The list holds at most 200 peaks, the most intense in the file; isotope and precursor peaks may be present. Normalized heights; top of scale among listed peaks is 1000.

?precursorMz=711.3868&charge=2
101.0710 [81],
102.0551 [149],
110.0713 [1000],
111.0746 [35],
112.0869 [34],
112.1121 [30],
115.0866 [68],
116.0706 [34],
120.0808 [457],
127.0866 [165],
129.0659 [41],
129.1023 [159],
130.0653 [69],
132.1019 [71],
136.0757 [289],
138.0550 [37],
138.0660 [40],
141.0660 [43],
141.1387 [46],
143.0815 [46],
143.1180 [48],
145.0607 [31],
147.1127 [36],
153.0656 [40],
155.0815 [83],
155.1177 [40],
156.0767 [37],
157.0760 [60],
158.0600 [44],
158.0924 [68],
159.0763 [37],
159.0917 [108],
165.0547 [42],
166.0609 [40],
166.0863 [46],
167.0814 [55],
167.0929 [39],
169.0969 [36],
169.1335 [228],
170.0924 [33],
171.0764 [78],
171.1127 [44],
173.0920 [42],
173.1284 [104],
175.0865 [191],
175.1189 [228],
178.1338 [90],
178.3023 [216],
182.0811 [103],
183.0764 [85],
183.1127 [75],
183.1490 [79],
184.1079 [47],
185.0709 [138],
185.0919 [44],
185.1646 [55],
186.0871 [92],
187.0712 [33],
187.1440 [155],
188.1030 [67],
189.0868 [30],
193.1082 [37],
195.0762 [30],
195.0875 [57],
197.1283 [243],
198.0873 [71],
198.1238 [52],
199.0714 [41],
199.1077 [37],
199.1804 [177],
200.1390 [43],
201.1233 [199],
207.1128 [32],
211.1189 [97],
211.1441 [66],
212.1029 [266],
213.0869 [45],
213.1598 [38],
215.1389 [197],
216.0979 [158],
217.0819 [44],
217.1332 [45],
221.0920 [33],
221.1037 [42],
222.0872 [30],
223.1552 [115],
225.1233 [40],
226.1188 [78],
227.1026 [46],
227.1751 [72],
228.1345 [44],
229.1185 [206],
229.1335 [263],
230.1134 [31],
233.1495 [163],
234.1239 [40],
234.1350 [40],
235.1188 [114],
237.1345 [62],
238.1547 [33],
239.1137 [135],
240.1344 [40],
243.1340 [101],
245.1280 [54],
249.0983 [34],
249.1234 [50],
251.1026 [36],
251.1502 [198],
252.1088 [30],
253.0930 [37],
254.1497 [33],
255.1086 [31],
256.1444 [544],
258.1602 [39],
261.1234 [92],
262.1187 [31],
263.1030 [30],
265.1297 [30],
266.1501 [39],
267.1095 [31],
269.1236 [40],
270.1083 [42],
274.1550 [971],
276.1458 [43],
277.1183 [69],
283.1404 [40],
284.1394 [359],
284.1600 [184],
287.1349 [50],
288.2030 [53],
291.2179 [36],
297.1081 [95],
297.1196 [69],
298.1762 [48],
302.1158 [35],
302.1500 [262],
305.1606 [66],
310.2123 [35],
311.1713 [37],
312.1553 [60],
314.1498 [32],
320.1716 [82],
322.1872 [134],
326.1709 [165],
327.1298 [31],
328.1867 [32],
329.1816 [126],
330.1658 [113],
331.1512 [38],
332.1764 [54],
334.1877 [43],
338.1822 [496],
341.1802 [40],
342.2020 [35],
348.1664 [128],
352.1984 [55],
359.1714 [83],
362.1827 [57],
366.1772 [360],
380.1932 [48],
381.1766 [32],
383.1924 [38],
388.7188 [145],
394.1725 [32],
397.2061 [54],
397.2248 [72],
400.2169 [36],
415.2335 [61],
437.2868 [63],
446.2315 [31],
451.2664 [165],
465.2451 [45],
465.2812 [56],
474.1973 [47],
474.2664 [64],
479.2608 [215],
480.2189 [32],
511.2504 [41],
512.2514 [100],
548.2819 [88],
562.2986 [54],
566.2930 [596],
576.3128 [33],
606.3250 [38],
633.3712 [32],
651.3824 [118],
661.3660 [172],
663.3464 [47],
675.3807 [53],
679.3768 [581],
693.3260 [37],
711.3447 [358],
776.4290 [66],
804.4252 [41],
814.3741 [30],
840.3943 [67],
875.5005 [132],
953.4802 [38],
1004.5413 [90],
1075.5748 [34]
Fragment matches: y1 +L at 132.1019 | y2 +T at 233.1495 | b2 +TV at 201.1233 | b3 +H at 338.1822 | b4 +L at 451.2664 | b5 +D at 566.2930 | b6 +L at 679.3768 | b7 +P at 776.4290 | b7(2+) at 388.7188 | b8 +V at 875.5005 | b9 +E at 1004.5413 | b10 +A at 1075.5748 | y2-H2O at 215.1389 | y3-H2O at 329.1816 | y3-NH3 at 330.1658 | y4-H2O at 400.2169 | b2-H2O at 183.1127 | b3-H2O at 320.1716 | b5-H2O at 548.2819 | b6-H2O at 661.3660 | a2 at 173.1284 | a6 at 651.3824 | int. ANT-H2O at 269.1236 | int. ANT at 287.1349 | int. LPV at 310.2123 | int. DLP at 326.1709 | int. LDL at 342.2020 | int. HLD at 366.1772 | int. PVEA at 397.2061 | int. VHLD at 465.2451 | int. HLDL at 479.2608 | int. PVEAN at 511.2504 | immonium E at 102.0551 | immonium H at 110.0713 | immonium H iso1 at 111.0746
Proposed peptide: TVHLDLPVEANTL
P(correct): 99%
Modifications: none | Molecular formula: C63H104N16O21 | Theoretical neutral mass: 1420.7562 Da | Error: +2.0 ppm | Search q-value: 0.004 | Protein match: Platelet-derived growth factor (PDGF) family profile domain-containing protein (O3P69_008851, A0AAW0TPL3) | Position in protein: 106-118 | Organism: Scylla paramamosain | Neutral mass: 1420.759 Da | Peptide ends: one end was not made by the enzyme

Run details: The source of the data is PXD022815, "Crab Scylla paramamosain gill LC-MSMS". Organism(s): Scylla paramamosain. Proteolysis was carried out with trypsin. For these measurements the instrument was Orbitrap Fusion Lumos and fragmentation was done by HCD.